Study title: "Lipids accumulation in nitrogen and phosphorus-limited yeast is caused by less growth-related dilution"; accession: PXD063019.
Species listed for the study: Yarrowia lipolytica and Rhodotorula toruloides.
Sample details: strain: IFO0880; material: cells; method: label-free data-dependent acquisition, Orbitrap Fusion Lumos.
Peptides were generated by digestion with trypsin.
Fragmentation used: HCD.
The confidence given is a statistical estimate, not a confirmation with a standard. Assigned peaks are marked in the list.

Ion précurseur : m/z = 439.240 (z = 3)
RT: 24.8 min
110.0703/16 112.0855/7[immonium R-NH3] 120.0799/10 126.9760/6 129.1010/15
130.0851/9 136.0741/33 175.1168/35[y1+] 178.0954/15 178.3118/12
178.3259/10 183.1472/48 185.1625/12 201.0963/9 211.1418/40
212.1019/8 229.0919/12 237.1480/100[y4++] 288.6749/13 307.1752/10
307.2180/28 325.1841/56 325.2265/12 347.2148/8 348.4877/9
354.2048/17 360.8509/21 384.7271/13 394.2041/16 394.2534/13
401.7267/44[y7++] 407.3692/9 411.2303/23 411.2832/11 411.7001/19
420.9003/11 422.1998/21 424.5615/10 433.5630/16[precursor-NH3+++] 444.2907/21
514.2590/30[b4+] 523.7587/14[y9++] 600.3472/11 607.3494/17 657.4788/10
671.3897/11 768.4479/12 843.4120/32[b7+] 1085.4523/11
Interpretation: LREDITDAARR (confidence 90%)
Modifications: none | Formula: C53H94N20O19 | Calculated mass: 1314.7004 Da | Neutral mass: 1314.698 Da | Order not fixed by the main ion series: L1-R2, E3-D4, I5-D7, A8-R10